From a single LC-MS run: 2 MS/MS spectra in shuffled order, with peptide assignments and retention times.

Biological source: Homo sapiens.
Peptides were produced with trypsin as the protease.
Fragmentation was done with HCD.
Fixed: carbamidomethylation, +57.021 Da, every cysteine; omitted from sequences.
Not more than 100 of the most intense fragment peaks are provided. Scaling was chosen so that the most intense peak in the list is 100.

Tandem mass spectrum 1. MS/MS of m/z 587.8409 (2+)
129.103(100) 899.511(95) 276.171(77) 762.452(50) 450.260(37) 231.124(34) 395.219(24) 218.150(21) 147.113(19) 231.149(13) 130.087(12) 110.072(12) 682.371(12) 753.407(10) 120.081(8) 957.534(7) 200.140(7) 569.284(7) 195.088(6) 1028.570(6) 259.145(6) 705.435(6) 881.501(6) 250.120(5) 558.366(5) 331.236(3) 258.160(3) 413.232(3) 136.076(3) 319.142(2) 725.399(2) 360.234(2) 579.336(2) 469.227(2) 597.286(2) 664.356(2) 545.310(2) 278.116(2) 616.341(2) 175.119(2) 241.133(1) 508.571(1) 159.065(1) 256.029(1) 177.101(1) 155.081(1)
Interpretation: FKHGFNLLAK
P(correct): 99%
Runners-up: none
Peak annotations: y1-H2O at 129.103, y8 at 899.511, b2 at 276.171, y7 at 762.452, y8++ at 450.260, b3-H2O at 395.219, y2 at 218.150, y1 at 147.113, y1-NH3 at 130.087, Imm-H at 110.072, Imm-F at 120.081, b8 at 957.534, y2-H2O at 200.140, int(HG) at 195.088, b9 at 1028.570, b2-NH3 at 259.145, y6 at 705.435, y5 at 558.366, y3 at 331.236, b2-H2O at 258.160, b3 at 413.232, int(GFN) at 319.142
Elution time: 37.1 minutes

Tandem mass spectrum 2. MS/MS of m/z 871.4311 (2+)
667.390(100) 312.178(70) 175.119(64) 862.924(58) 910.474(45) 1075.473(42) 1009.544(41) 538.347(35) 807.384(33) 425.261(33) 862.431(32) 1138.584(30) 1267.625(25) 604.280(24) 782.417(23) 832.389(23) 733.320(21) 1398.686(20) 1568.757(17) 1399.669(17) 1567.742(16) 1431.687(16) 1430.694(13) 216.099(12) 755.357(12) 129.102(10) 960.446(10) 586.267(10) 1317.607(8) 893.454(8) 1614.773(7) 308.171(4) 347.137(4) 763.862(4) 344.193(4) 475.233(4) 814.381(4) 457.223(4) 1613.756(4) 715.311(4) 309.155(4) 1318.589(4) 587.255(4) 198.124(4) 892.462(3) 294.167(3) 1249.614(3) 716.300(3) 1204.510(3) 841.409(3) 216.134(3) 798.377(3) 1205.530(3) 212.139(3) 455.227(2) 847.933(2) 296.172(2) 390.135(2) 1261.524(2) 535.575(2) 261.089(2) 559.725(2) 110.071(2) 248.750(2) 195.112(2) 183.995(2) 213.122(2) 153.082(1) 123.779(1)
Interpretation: KSQMEEVQDELIHR
P(correct): 99%
Runners-up: none
Peak annotations: y5 at 667.390, y2 at 312.178, y1 at 175.119, prec-NH3++ at 862.924, y7 at 910.474, b9 at 1075.473, y8 at 1009.544, y4 at 538.347, y13++ at 807.384, y3 at 425.261, prec-H2O++ at 862.431, y9 at 1138.584, y10 at 1267.625, b5 at 604.280, y6 at 782.417, b7 at 832.389, b6 at 733.320, b13 13C at 1568.757, b13 at 1567.742, b12 13C at 1431.687, b12 at 1430.694, int(SQ) at 216.099, y12-NH3++ at 755.357, b8 at 960.446, b5-H2O at 586.267, b11 at 1317.607, y7-NH3 at 893.454, y13 13C at 1614.773, int(SQM) at 347.137, y12++ at 763.862, b3 at 344.193, b4 at 475.233, b7-H2O at 814.381, b4-H2O at 457.223, y13 at 1613.756, b6-H2O at 715.311, b5-NH3 at 587.255, b2-H2O at 198.124, y7-H2O at 892.462, y2-H2O at 294.167, y10-H2O at 1249.614, b10 at 1204.510, b2 at 216.134, y13-H2O++ at 798.377, int(MEE) at 390.135, int(ME) at 261.089, Imm-H at 110.071
Elution time: 39.5 minutes